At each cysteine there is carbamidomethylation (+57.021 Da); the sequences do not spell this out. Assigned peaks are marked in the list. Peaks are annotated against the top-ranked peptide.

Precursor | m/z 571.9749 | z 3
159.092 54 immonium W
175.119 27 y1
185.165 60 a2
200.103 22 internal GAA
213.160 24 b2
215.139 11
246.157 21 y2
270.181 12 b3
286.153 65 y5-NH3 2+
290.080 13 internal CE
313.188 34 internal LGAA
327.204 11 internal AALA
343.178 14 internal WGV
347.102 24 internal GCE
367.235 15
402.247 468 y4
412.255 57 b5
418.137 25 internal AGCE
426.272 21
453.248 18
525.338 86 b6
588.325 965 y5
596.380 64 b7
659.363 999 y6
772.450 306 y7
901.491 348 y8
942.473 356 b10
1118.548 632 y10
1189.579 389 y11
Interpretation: VLGAALAGCELAWGVAR
How sure: 99%
Modified residues: only the fixed ones | Theoretical neutral mass: 1712.9032 Da | Error: -0.2 ppm | Cleavages seen: 12 of 16 | Species: Homo sapiens | Measured neutral mass: 1712.903 Da | Order taken from the database: V1-L2, G8-C9, G14-V15

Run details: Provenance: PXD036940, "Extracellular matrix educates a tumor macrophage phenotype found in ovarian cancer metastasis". The specimen is from Homo sapiens. The protease used was trypsin. The measurements were made on Q Exactive.